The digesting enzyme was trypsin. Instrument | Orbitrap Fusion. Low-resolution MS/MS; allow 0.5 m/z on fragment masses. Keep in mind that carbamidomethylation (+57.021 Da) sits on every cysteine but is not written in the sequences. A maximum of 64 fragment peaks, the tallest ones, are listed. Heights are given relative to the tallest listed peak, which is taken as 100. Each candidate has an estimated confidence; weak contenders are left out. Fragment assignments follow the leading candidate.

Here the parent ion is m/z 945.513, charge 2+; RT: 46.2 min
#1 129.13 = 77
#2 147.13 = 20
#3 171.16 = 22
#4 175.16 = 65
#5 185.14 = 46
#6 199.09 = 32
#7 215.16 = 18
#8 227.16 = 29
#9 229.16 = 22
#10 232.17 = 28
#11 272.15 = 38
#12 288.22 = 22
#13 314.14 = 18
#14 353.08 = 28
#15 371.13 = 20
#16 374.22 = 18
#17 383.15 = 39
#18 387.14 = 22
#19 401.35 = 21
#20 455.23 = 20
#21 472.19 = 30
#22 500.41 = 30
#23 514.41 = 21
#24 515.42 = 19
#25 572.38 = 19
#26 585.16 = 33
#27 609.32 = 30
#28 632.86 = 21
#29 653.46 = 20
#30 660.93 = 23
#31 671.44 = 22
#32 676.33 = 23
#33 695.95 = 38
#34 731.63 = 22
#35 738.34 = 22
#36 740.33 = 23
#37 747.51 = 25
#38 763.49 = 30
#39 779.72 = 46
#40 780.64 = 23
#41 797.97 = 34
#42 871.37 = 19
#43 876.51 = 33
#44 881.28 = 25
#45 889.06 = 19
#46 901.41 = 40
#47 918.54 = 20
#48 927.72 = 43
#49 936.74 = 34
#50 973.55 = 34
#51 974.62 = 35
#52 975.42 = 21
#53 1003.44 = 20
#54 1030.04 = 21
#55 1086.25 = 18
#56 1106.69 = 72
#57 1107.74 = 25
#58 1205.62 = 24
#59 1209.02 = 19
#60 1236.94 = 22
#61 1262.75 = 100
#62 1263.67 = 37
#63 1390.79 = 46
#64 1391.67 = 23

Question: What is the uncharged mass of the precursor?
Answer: Result 1889.011 Da; calc: (m/z − 1.00728) × 2.

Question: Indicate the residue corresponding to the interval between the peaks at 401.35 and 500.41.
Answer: With a residue mass of 99.07, valine (V) matches the gap of 99.06.

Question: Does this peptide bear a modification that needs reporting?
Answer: No, none.

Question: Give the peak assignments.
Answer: {"175.16": "y1", "185.14": "b2", "288.22": "y2", "314.14": "b3", "383.15": "b4-H2O", "401.35": "b4", "500.41": "b5", "572.38": "b11++", "695.95": "y13++", "747.51": "y7", "876.51": "y8", "889.06": "y17++", "936.74": "precursor-H2O++", "1106.69": "y10", "1107.74": "y10 M+1", "1205.62": "y11", "1262.75": "y12", "1263.67": "y12 M+1", "1390.79": "y13", "1391.67": "y13 M+1"}

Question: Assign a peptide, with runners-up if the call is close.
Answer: {"IAESVKGVTEETTTGVLR": "99%"}

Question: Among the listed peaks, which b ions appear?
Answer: b2, b3, b4, b5 and b11.

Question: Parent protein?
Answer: Adenosylhomocysteinase (ahcY, A4ZHR8), residues 199 to 216.

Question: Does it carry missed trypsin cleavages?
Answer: 1, located after K6.